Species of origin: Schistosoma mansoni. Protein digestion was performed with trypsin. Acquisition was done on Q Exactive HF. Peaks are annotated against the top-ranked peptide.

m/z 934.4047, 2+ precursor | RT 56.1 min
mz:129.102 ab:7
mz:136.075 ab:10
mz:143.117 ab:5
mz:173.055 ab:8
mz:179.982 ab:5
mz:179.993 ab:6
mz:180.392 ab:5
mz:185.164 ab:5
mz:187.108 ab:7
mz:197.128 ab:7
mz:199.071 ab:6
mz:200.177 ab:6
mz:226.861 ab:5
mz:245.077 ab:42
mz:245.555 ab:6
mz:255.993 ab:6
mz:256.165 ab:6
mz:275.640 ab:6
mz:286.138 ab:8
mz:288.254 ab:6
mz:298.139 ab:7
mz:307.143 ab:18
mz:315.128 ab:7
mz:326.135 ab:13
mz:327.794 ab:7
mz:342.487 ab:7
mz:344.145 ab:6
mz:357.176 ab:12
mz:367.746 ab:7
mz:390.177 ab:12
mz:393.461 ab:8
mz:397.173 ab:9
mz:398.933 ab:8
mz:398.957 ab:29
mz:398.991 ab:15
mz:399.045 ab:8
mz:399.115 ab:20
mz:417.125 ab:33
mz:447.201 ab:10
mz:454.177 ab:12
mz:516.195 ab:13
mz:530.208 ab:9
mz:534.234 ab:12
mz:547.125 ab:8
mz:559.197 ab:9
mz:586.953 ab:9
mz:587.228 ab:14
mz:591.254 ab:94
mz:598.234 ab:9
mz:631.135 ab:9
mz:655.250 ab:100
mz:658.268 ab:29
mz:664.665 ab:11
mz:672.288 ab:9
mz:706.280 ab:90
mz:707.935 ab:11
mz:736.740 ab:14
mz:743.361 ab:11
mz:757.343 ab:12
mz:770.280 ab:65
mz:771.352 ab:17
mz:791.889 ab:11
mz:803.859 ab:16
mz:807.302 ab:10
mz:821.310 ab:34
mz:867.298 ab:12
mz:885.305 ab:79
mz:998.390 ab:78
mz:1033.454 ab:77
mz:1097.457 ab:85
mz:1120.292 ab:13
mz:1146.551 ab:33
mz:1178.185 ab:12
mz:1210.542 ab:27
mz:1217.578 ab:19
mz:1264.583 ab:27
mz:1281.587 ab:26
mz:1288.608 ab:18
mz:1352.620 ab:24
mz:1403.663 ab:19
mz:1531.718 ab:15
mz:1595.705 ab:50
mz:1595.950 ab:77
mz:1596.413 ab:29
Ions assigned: 307.14 (y2), 454.18 (y3), 598.23 (y5), 655.25 (y6), 770.28 (y7), 885.31 (y8), 998.39 (y9), 1097.46 (y10), 1210.54 (y11), 1281.59 (y12), 1352.62 (y13), 173.06 (b2), 417.13 (b4), 516.20 (b5), 587.23 (b6), 658.27 (b7), 771.35 (b8), 129.10 (y1-H2O), 390.18 (y3-CH4SO), 447.20 (y4-CH4SO), 534.23 (y5-CH4SO), 591.25 (y6-CH4SO), 706.28 (y7-CH4SO), 821.31 (y8-CH4SO), 867.30 (y8-H2O), 1033.45 (y10-CH4SO), 1146.55 (y11-CH4SO), 1217.58 (y12-CH4SO), 399.12 (b4-H2O), 743.36 (a8), 256.17 (int AAL), 286.14 (int DVA), 326.14 (int EDV-H2O), 344.15 (int EDV), 357.18 (int DVAA)
Leading candidate: GDEDVAALVIDN(deam)GSGM(ox)C(cam)K
Conf.: almost certain, 99%
Runners-up: none in contention
Modifications: deamidation on N12, oxidation on M16 and carbamidomethylation on C17; Elemental formula: C74H122N20O32S2; Theoretical neutral mass: 1866.7975 Da; Precursor mass error: -1.4 ppm; Matched intensity: 63%; Organism: Schistosoma mansoni; Precursor neutral mass: 1866.795 Da